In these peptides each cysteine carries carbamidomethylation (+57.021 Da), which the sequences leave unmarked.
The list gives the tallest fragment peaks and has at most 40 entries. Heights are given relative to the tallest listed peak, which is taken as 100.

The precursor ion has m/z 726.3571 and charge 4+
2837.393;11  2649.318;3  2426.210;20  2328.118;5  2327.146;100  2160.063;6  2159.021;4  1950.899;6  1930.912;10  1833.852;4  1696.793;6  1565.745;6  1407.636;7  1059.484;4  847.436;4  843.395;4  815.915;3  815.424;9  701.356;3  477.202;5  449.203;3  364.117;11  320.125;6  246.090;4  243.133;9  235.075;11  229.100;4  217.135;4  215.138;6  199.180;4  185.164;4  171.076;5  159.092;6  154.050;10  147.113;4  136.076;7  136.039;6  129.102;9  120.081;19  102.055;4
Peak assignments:
147.113  y1 +K
1407.636  y11
2327.146  y20
2426.210  y21 +V
235.075  b2 +SM[Oxidation]
364.117  b3 +E
477.202  b4 +I
129.102  y1-H2O
171.076  b2-CH4SO
449.203  a4
215.138  internal TL
243.133  internal EI
320.125  internal FGD
102.055  imm. E
120.081  imm. F
159.092  imm. W
Sequence: SM[Oxidation]EIVPIGTTHVTLPVFGDHFEW[Dioxidation]NK (very low, 35%)
Observed mass: 2901.399 Da

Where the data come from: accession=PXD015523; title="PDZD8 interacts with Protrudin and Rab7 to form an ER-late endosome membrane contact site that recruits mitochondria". This sample is of Homo sapiens origin. Proteolysis: trypsin. Run on Q Exactive Plus. Note that fragments of known charge are reported as if singly charged.